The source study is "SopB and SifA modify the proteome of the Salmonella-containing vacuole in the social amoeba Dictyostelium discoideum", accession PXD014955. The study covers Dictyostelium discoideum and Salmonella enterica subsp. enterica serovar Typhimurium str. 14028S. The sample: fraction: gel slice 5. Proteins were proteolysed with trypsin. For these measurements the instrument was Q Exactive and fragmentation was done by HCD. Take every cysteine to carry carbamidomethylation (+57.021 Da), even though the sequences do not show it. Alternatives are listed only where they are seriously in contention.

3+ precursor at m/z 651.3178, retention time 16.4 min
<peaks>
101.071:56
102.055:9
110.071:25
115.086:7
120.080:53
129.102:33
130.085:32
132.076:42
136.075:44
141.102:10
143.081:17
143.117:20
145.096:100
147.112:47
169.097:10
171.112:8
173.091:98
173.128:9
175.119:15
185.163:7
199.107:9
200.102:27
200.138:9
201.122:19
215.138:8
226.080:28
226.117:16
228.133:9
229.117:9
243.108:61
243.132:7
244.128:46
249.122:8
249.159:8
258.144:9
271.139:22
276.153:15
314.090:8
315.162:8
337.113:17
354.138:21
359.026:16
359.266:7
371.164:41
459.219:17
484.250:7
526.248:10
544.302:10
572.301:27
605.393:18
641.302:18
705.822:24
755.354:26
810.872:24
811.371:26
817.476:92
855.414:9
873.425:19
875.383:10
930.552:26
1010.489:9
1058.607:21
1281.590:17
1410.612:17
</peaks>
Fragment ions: 101.071 [Imm-Q]; 102.055 [Imm-E]; 110.071 [Imm-H]; 115.086 [int(AA-CO)]; 120.080 [Imm-F]; 129.102 [y1-H2O]; 130.085 [y1-NH3]; 136.075 [Imm-Y]; 143.081 [int(AA)]; 145.096 [a2]; 147.112 [y1]; 173.091 [b2]; 173.128 [int(SL-CO)]; 200.102 [int(AQ)]; 200.138 [int(QV-CO)]; 201.122 [int(SL)]; 226.117 [b3-H2O]; 228.133 [int(QV)]; 229.117 [int(VE)]; 244.128 [b3]; 258.144 [y2-H2O]; 271.139 [int(AAQ)]; 276.153 [y2]; 315.162 [b4]; 526.248 [y4]; 641.302 [y11++]; 705.822 [y12++]; 755.354 [y13++]; 810.872 [y14-NH3++]; 811.371 [y14-NH3++ isotope]; 855.414 [y7-H2O]; 873.425 [y7]; 1010.489 [y8]; 1281.590 [y11]
Peptide candidates:
- TAAAQVEGS(fo)VHSLFSYEK (prob. 85%)
- none of these (prob. 15%)
PTMs: formylation on S9 | Molecular formula: C86H130N22O30 | Theoretical neutral mass: 1950.9323 Da | Explained intensity: 60% | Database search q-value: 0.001 | Protein: Inosine-5'-monophosphate dehydrogenase (impdh, Q54QQ0) | Location: 495-512 | Neutral mass: 1950.932 Da